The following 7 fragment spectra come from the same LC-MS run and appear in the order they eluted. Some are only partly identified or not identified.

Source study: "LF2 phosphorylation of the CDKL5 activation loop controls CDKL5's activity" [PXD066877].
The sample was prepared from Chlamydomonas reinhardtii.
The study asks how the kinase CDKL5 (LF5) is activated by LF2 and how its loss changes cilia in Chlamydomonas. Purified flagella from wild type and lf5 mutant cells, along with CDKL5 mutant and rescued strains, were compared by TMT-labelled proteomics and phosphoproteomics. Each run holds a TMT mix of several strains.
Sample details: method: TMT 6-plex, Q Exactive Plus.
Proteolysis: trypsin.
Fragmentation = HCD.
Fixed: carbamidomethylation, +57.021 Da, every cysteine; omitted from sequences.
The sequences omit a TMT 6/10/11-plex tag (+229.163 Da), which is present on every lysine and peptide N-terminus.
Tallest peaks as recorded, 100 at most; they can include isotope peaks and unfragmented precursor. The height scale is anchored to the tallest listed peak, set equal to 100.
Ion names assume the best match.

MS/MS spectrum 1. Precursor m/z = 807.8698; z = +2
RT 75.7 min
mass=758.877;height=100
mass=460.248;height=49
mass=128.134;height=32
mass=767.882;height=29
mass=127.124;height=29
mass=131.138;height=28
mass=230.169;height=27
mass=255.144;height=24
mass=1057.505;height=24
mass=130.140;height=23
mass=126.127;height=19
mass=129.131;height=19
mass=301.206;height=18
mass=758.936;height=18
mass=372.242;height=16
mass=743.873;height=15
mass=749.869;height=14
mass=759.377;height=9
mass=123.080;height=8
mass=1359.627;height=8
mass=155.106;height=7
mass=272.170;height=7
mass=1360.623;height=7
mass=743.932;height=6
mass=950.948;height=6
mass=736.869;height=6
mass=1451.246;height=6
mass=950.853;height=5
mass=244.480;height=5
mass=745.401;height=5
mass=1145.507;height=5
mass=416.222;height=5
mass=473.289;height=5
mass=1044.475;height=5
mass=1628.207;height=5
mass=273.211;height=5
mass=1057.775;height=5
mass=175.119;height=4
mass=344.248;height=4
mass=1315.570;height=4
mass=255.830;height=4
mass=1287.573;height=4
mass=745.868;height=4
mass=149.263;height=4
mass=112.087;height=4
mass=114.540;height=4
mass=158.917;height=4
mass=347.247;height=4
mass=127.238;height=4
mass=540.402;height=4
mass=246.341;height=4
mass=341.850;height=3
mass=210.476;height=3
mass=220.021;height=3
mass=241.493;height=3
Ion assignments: 175.119 -> y1, 272.170 -> y2, 460.248 -> y4, 301.206 -> b1, 372.242 -> b2, 473.289 -> b3, 745.401 -> b7, 255.144 -> y2-NH3, 1044.475 -> y12-H3PO4, 1145.507 -> y13-H3PO4, 1057.505 -> b11-H3PO4, 273.211 -> a1, 344.248 -> a2, 758.877 -> precursor-H3PO4 2+, 112.087 -> immonium R-NH3, 230.169 -> intact tag, 126.127 -> reporter, 127.124 -> reporter, 128.134 -> reporter, 129.131 -> reporter, 130.140 -> reporter, 131.138 -> reporter, 759.377 -> precursor-H3PO4 2+ 13C
Sequences that fit:
#1 AATGSGAGS(+79.97)ADSTPR (prob. 95%)
Source protein: Cyclic nucleotide-binding domain-containing protein (CHLRE_07g354650v5, A0A2K3DLJ1); Protein positions: 637-651; Protein's organism: Chlamydomonas reinhardtii; Neutral mass: 1613.725 Da

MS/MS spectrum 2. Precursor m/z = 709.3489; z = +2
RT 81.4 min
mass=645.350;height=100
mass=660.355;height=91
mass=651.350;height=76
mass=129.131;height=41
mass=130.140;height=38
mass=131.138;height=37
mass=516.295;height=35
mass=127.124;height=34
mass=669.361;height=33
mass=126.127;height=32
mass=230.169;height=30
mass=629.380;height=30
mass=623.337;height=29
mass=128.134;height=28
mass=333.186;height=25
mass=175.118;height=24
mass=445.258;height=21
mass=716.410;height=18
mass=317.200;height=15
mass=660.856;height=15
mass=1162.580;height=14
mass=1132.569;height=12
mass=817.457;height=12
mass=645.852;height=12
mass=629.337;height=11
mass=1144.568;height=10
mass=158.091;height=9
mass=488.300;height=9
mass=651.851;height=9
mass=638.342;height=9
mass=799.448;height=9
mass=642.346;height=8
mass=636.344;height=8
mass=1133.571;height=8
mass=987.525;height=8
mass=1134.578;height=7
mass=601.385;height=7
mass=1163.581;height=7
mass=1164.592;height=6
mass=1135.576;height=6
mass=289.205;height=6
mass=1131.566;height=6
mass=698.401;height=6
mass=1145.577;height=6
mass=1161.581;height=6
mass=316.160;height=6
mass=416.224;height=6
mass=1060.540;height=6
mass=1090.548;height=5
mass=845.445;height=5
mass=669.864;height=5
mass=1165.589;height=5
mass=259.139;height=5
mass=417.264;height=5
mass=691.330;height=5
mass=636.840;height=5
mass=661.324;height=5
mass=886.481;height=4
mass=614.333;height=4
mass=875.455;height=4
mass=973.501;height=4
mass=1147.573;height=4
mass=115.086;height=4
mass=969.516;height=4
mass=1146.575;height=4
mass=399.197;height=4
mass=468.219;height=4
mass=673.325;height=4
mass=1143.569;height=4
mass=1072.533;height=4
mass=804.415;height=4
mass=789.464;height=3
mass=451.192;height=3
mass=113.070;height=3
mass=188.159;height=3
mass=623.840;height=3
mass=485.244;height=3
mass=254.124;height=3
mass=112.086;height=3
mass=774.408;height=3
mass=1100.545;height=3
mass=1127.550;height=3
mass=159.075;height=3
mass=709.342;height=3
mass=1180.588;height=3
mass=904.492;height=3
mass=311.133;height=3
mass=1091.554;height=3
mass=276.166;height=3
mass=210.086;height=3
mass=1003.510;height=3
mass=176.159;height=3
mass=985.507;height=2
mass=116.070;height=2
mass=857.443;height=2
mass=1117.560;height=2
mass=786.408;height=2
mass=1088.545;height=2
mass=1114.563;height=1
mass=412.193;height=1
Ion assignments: 175.118 -> y1, 276.166 -> y2, 333.186 -> y3, 317.200 -> b1, 445.258 -> b2, 516.295 -> b3, 629.380 -> b4, 716.410 -> b5, 817.457 -> b6, 904.492 -> b7, 158.091 -> y1-NH3, 259.139 -> y2-NH3, 316.160 -> y3-NH3, 416.224 -> y4-H3PO4, 691.330 -> y7-H3PO4, 804.415 -> y8-H3PO4, 875.455 -> y9-H3PO4, 1003.510 -> y10-H3PO4, 698.401 -> b5-H2O, 799.448 -> b6-H2O, 886.481 -> b7-H2O, 987.525 -> b8-H3PO4, 289.205 -> a1, 417.264 -> a2, 488.300 -> a3, 601.385 -> a4, 789.464 -> a6, 660.355 -> precursor-H3PO4 2+, 709.342 -> precursor 2+, 159.075 -> internal GT, 112.086 -> immonium R-NH3, 230.169 -> intact tag, 126.127 -> reporter, 127.124 -> reporter, 128.134 -> reporter, 129.131 -> reporter, 130.140 -> reporter, 131.138 -> reporter, 660.856 -> precursor-H3PO4 2+ 13C
Sequences that fit:
#1 SQAISTST(+79.97)GTR (prob. 90%)
#2 SQAISTS(+79.97)TGTR (prob. 5%)
Localization is not certain.
Source protein: Protein Flattop homolog (CFAP126, A8IVJ1); Protein positions: 30-40; Protein's organism: Chlamydomonas reinhardtii; Neutral mass: 1416.683 Da

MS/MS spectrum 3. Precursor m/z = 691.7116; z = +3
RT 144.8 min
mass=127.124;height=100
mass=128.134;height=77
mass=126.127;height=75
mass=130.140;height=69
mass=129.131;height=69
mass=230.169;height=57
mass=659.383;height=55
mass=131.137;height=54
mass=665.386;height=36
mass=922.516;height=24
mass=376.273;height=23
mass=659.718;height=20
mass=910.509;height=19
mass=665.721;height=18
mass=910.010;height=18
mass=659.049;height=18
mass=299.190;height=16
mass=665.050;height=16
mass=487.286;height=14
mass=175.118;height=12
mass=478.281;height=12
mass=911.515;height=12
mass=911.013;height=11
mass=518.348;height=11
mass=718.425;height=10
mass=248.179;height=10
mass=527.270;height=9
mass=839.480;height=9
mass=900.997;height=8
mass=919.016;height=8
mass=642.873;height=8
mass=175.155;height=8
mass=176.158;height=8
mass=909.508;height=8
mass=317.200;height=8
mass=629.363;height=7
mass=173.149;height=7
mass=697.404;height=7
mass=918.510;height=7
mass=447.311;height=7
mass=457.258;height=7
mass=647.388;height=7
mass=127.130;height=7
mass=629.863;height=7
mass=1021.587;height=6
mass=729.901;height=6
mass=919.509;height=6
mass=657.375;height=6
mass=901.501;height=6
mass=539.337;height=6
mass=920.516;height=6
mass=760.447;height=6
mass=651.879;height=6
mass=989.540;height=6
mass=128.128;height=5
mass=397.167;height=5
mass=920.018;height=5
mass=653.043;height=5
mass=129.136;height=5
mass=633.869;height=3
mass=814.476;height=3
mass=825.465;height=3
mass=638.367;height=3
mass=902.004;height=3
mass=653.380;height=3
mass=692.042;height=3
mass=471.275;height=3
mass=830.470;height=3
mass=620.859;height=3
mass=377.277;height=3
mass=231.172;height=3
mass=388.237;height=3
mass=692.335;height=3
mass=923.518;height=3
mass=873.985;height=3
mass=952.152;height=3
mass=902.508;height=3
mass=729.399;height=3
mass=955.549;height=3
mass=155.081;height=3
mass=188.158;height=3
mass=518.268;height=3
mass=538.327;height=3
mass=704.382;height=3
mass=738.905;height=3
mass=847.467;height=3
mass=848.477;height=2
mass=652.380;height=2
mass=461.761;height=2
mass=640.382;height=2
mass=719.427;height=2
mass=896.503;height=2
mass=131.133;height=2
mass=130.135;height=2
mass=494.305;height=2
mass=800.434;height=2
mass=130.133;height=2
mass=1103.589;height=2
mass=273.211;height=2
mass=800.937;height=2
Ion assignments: 376.273 -> y1, 447.311 -> y2, 518.348 -> y3, 647.388 -> y4, 718.425 -> y5, 847.467 -> y6, 918.510 -> y7, 989.540 -> y8, 317.200 -> b1, 388.237 -> b2, 457.258 -> b3-H3PO4, 629.363 -> b9-H3PO4 2+, 729.399 -> b11-H3PO4 2+, 800.434 -> b13-H3PO4 2+, 659.049 -> precursor-H3PO4 3+, 230.169 -> intact tag, 126.127 -> reporter, 127.124 -> reporter, 127.130 -> reporter, 128.128 -> reporter, 128.134 -> reporter, 129.131 -> reporter, 129.136 -> reporter, 130.133 -> reporter, 130.135 -> reporter, 130.140 -> reporter, 131.133 -> reporter, 131.137 -> reporter, 231.172 -> intact tag 13C, 377.277 -> y1 13C, 629.863 -> b9-H3PO4 2+ 13C, 719.427 -> y5 13C, 800.937 -> b13-H3PO4 2+ 13C, 848.477 -> y6 13C, 919.509 -> y7 13C, 920.516 -> y7 13C2
Sequences that fit:
#1 SAS(+79.97)TKAAAEAEAAK (prob. 90%)
#2 SAST(+79.97)KAAAEAEAAK (prob. 5%)
Localization is not certain.
Source protein: AAA+ ATPase domain-containing protein (CHLRE_17g747247v5, A0A2K3CS49); Protein positions: 92-105; Protein's organism: Chlamydomonas reinhardtii; Neutral mass: 2072.113 Da

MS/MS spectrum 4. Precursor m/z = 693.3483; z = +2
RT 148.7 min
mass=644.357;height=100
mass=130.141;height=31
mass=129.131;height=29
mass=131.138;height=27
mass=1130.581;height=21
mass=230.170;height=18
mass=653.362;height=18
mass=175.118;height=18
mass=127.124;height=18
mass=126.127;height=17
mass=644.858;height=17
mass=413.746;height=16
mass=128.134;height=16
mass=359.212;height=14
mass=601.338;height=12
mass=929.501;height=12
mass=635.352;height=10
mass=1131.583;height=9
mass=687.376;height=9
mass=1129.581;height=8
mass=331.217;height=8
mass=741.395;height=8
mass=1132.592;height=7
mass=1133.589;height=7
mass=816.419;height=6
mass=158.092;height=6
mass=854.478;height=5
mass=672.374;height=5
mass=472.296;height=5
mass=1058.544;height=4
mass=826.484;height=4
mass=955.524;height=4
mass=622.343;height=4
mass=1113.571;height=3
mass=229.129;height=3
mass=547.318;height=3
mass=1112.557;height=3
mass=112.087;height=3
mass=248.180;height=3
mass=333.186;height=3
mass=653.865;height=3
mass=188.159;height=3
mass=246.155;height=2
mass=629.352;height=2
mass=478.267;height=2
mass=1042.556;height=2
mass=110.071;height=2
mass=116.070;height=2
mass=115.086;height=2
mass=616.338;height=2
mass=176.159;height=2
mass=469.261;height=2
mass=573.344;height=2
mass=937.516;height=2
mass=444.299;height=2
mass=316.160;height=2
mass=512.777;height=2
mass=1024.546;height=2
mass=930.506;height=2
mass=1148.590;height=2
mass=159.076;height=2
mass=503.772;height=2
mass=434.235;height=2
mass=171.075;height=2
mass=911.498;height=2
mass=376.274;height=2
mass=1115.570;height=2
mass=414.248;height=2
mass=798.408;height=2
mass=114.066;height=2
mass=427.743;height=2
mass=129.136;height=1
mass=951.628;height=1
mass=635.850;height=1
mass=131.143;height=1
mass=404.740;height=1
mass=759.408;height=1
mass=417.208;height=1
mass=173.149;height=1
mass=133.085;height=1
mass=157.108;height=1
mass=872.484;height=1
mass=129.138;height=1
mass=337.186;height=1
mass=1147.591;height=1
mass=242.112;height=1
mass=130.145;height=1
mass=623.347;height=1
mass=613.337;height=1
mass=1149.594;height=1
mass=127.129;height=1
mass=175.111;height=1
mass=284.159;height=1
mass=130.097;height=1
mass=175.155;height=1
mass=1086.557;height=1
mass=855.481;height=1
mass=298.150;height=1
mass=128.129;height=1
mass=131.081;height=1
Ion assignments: 175.118 -> y1, 246.155 -> y2, 333.186 -> y3, 434.235 -> y4, 547.318 -> y5, 359.212 -> b1, 472.296 -> b2, 601.338 -> b3, 672.374 -> b4, 157.108 -> y1-H2O, 158.092 -> y1-NH3, 229.129 -> y2-NH3, 316.160 -> y3-NH3, 417.208 -> y4-NH3, 616.338 -> y6-H3PO4, 687.376 -> y7-H3PO4, 816.419 -> y8-H3PO4, 929.501 -> y9-H3PO4, 741.395 -> b5-H3PO4, 854.478 -> b6-H3PO4, 955.524 -> b7-H3PO4, 1042.556 -> b8-H3PO4, 331.217 -> a1, 444.299 -> a2, 573.344 -> a3, 644.357 -> precursor-H3PO4 2+, 131.081 -> internal SA-CO, 159.076 -> internal SA, 112.087 -> immonium R-NH3, 230.170 -> intact tag, 126.127 -> reporter, 127.124 -> reporter, 127.129 -> reporter, 128.129 -> reporter, 128.134 -> reporter, 129.131 -> reporter, 129.136 -> reporter, 129.138 -> reporter, 130.141 -> reporter, 130.145 -> reporter, 131.138 -> reporter, 131.143 -> reporter, 644.858 -> precursor-H3PO4 2+ 13C, 855.481 -> b6-H3PO4 13C, 930.506 -> y9-H3PO4 13C
Sequences that fit:
#1 ELEAS(+79.97)LTSAR (prob. 99%)
Source protein: Tektin (CHLREDRAFT_24358, A8J8F6); Protein positions: 450-459; Protein's organism: Chlamydomonas reinhardtii; Neutral mass: 1384.682 Da

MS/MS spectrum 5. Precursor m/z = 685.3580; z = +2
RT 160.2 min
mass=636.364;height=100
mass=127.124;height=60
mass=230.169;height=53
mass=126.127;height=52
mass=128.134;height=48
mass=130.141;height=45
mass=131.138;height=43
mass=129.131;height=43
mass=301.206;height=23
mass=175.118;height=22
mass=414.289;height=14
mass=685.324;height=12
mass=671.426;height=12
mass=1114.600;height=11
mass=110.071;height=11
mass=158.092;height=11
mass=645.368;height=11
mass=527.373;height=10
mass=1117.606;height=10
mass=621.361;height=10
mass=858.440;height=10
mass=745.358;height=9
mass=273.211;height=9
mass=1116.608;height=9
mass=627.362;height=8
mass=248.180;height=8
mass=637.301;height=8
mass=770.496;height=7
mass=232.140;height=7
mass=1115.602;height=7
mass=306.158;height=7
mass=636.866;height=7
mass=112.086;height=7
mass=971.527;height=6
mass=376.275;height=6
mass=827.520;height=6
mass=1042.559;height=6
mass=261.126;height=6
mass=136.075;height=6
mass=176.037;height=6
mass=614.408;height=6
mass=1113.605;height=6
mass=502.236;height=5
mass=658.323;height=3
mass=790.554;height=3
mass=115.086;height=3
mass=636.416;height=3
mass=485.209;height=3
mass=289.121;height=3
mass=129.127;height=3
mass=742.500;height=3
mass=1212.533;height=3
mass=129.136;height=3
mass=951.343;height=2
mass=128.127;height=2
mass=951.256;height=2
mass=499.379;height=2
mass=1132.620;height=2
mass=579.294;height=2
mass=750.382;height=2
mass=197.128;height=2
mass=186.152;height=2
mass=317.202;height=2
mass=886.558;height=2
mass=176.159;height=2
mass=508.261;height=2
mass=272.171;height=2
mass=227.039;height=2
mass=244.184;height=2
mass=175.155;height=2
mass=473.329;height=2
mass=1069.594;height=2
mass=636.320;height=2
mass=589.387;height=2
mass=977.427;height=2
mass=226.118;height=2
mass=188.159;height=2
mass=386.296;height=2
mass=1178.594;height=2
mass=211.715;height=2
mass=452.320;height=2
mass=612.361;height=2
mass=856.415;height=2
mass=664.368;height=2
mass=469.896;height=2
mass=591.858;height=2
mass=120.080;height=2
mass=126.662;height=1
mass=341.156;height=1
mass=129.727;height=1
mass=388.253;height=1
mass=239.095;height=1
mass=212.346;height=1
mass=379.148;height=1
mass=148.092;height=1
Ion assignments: 175.118 -> y1, 232.140 -> y2, 301.206 -> b1, 414.289 -> b2, 527.373 -> b3, 614.408 -> b4, 671.426 -> b5, 770.496 -> b6, 827.520 -> b7, 158.092 -> y1-NH3, 502.236 -> y6-H3PO4, 658.323 -> y8-H3PO4, 745.358 -> y9-H3PO4, 858.440 -> y10-H3PO4, 971.527 -> y11-H3PO4, 273.211 -> a1, 386.296 -> a2, 499.379 -> a3, 742.500 -> a6, 636.364 -> precursor-H3PO4 2+, 112.086 -> immonium R-NH3, 230.169 -> intact tag, 126.127 -> reporter, 127.124 -> reporter, 128.127 -> reporter, 128.134 -> reporter, 129.127 -> reporter, 129.131 -> reporter, 129.136 -> reporter, 130.141 -> reporter, 131.138 -> reporter, 636.866 -> precursor-H3PO4 2+ 13C
Sequences that fit:
#1 ALLSGVGSGS(+79.97)GR (prob. 60%)
#2 ALLSGVGS(+79.97)GSGR (prob. 40%)
Localization is not certain.
Source protein: AAA+ ATPase domain-containing protein (CHLRE_06g265950v5, A0A2K3DN16); Protein positions: 5317-5328; Protein's organism: Chlamydomonas reinhardtii; Neutral mass: 1368.701 Da

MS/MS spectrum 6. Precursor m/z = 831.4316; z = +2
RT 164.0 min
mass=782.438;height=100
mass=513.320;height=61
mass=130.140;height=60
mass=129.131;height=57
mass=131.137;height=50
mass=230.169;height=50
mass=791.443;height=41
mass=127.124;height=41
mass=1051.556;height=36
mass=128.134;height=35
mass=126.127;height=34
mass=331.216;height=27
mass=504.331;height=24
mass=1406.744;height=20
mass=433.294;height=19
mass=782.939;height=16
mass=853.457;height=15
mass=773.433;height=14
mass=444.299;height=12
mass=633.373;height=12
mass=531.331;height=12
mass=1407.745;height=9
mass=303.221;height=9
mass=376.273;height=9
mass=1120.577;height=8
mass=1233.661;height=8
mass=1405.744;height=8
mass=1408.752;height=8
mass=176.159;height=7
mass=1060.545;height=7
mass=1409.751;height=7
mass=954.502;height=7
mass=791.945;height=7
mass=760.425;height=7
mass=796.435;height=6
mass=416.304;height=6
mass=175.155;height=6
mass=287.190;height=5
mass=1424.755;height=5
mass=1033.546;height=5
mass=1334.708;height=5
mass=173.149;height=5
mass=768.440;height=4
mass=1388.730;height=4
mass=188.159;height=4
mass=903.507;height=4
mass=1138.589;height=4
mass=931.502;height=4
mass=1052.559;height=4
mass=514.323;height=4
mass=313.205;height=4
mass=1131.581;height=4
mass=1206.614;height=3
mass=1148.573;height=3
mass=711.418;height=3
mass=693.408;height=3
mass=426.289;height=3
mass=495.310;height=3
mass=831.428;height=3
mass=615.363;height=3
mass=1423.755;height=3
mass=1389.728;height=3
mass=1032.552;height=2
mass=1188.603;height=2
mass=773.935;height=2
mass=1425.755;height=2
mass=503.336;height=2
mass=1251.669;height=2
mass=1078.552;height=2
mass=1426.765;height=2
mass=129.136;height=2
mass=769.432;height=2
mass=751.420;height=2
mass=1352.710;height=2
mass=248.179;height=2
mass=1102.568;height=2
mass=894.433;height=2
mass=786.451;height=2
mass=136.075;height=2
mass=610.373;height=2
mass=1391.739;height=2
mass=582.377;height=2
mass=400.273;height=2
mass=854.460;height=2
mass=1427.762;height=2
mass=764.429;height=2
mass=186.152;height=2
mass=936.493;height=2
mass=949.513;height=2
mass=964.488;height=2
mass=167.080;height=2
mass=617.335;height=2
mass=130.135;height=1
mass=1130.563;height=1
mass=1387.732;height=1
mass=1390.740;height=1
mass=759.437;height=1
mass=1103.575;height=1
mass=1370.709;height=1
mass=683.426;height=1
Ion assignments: 376.273 -> y1, 433.294 -> y2, 504.331 -> y3, 633.373 -> y4, 796.435 -> y5, 853.457 -> y6, 954.502 -> y7, 1051.556 -> y8, 331.216 -> b1, 444.299 -> b2, 615.363 -> y4-H2O, 936.493 -> y7-H2O, 1033.546 -> y8-H2O, 1120.577 -> y9-H3PO4, 1233.661 -> y10-H3PO4, 617.335 -> y10-H3PO4 2+, 426.289 -> b2-H2O, 513.320 -> b3-H3PO4, 610.373 -> b4-H3PO4, 711.418 -> b5-H3PO4, 768.440 -> b6-H3PO4, 931.502 -> b7-H3PO4, 1060.545 -> b8-H3PO4, 1131.581 -> b9-H3PO4, 1188.603 -> b10-H3PO4, 303.221 -> a1, 416.304 -> a2, 782.438 -> precursor-H3PO4 2+, 831.428 -> precursor 2+, 136.075 -> immonium Y, 230.169 -> intact tag, 126.127 -> reporter, 127.124 -> reporter, 128.134 -> reporter, 129.131 -> reporter, 129.136 -> reporter, 130.135 -> reporter, 130.140 -> reporter, 131.137 -> reporter, 514.323 -> b3-H3PO4 13C, 782.939 -> precursor-H3PO4 2+ 13C, 854.460 -> y6 13C, 1052.559 -> y8 13C
Sequences that fit:
#1 TLS(+79.97)PTGYEAGK (prob. 99%)
Source protein: Intraflagellar transport protein 46 (IFT46, A2T2X4); Protein positions: 75-85; Protein's organism: Chlamydomonas reinhardtii; Neutral mass: 1660.849 Da

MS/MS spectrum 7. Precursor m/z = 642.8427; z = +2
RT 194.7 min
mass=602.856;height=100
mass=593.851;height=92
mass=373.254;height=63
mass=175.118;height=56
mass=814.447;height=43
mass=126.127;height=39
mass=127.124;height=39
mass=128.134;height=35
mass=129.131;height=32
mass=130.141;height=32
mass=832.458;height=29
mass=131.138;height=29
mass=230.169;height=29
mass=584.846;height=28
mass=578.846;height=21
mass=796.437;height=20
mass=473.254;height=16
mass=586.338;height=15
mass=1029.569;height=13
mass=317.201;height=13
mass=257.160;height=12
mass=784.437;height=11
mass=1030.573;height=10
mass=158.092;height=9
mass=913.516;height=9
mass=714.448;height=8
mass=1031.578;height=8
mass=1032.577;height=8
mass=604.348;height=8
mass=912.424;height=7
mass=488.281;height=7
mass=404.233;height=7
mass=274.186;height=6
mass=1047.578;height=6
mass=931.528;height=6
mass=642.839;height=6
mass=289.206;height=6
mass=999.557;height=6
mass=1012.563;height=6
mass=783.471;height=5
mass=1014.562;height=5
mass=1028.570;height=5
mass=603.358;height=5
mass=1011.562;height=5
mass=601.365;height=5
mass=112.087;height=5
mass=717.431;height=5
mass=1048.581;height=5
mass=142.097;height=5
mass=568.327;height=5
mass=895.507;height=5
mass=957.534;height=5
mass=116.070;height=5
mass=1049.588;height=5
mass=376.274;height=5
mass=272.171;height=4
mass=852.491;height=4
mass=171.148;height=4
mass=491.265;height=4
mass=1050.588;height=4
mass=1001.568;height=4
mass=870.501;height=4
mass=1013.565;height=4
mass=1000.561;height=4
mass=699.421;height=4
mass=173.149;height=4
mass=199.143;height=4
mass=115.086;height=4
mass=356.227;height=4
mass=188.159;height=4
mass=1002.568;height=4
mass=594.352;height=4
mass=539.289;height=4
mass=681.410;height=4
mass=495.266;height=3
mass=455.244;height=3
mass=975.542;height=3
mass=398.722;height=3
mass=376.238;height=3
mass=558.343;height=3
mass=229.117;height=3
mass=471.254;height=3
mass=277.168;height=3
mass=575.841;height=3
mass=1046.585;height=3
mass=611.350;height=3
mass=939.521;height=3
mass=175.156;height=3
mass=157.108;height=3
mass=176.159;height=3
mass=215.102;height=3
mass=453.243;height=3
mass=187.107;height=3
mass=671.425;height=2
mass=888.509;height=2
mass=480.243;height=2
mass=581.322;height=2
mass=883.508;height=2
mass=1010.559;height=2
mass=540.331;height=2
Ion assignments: 175.118 -> y1, 274.186 -> y2, 373.254 -> y3, 488.281 -> y4, 601.365 -> y5, 714.448 -> y6, 317.201 -> b1, 404.233 -> b2, 912.424 -> b6, 157.108 -> y1-H2O, 158.092 -> y1-NH3, 257.160 -> y2-NH3, 356.227 -> y3-NH3, 471.254 -> y4-NH3, 783.471 -> y7-H3PO4, 870.501 -> y8-H3PO4, 473.254 -> b3-H3PO4, 586.338 -> b4-H3PO4, 699.421 -> b5-H3PO4, 814.447 -> b6-H3PO4, 913.516 -> b7-H3PO4, 289.206 -> a1, 376.238 -> a2, 593.851 -> precursor-H3PO4 2+, 642.839 -> precursor 2+, 171.148 -> internal VV-CO, 187.107 -> internal DV-CO, 199.143 -> internal VV, 215.102 -> internal DV, 229.117 -> internal LD, 112.087 -> immonium R-NH3, 230.169 -> intact tag, 126.127 -> reporter, 127.124 -> reporter, 128.134 -> reporter, 129.131 -> reporter, 130.141 -> reporter, 131.138 -> reporter, 594.352 -> precursor-H3PO4 2+ 13C
Sequences that fit:
#1 SSS(+79.97)LLDVVR (prob. 99%)
Source protein: AAA+ ATPase domain-containing protein (CHLRE_17g747247v5, A0A2K3CS49); Protein positions: 173-181; Protein's organism: Chlamydomonas reinhardtii; Neutral mass: 1283.671 Da